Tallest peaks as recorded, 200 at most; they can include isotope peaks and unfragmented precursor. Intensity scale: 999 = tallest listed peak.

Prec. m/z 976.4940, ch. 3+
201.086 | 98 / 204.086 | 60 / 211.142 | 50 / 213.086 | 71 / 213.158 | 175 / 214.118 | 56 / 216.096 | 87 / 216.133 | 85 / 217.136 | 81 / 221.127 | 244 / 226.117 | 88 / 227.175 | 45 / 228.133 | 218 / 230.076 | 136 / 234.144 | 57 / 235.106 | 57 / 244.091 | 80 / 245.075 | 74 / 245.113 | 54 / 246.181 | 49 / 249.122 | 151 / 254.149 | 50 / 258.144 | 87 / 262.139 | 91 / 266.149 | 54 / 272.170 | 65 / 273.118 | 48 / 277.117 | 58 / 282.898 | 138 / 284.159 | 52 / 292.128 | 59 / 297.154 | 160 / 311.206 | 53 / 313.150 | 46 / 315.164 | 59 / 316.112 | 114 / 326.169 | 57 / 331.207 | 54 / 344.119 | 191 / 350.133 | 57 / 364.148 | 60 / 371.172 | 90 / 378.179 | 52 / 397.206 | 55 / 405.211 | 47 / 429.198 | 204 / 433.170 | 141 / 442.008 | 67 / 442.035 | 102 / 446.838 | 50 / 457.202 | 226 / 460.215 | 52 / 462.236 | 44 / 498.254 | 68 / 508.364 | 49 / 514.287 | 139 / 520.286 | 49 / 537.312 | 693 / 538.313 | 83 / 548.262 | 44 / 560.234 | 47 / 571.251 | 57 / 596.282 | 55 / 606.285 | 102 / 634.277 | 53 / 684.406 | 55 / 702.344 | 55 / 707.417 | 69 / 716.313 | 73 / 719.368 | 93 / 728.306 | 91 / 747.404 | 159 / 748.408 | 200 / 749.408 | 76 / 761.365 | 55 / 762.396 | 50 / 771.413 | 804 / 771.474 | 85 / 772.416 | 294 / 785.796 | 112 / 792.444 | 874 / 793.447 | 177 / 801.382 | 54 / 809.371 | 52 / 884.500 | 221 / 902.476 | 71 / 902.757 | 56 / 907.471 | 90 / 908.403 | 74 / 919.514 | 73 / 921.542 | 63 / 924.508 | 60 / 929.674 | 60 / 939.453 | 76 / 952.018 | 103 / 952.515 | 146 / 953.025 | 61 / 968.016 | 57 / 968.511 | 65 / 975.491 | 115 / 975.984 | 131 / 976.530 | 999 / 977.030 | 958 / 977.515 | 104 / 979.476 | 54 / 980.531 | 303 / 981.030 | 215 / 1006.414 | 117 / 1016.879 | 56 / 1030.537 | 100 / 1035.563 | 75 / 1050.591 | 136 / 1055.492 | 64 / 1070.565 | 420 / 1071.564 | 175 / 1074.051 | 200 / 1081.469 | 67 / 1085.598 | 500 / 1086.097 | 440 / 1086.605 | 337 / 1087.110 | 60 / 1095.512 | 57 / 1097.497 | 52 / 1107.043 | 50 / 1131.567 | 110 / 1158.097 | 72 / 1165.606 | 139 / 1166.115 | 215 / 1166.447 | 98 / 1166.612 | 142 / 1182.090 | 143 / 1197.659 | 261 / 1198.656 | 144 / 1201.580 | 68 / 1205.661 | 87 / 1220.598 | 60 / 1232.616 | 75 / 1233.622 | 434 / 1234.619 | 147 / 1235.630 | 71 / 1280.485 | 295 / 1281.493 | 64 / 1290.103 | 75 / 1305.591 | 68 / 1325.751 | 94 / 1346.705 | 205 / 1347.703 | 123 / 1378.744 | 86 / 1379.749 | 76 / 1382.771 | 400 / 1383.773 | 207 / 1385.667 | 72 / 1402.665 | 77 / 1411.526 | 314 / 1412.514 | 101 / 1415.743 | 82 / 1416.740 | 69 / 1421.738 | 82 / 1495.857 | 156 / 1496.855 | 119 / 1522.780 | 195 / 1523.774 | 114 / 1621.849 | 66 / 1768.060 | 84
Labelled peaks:
y3 +GVR: 331.207
y7: 792.444
y8 +D: 907.471
y9 +K: 1035.563
y11 +AV: 1205.661
y13 +TD: 1421.738
y14 +T: 1522.780
y15 +V: 1621.849
y18 2+ +PAL: 952.018
y19 2+ +G: 980.531
y21 2+ +PL: 1085.598
y22 2+ +C[Carbamidomethyl]: 1165.606
b2 +TF: 249.122
b3 +D: 364.148
b4-H2O: 433.170
a2: 221.127
internal GPA: 226.117
internal FDS: 350.133
internal C[Carbamidomethyl]PL: 371.172
y7 iso1: 793.447
y18 2+ iso1: 952.515
y18 2+ iso2: 953.025
y19 2+ iso1: 981.030
y21 2+ iso1: 1086.097
y21 2+ iso2: 1086.605
y21 2+ iso3: 1087.110
y22 2+ iso1: 1166.115
y22 2+ iso2: 1166.612
y14 iso1: 1523.774
Best hit: TFDSFC[Carbamidomethyl]PLGPALVTTDAVKDPHNLGVR (99%)
PTMs: carbamidomethylation on C6; Formula: C130H203N35O40S; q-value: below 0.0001; Protein's organism: Sparus aurata
Probably co-isolated: NLSYQLYGEIPPSALMR, charge 2, m/z 976.50; its peaks: b2 228.133, b3 315.164, b5 606.285, b6 719.368, y7 771.413, y8 884.500, b8 939.453, y10 1070.565, y11 1233.622, y12 1346.705

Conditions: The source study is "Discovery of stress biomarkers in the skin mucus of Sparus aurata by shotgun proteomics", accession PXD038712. The sample analysed here came from Sparus aurata. Sample details: material: skin mucus; treatment: hypoxia. enzyme=trypsin. The instrument in this experiment was Q Exactive.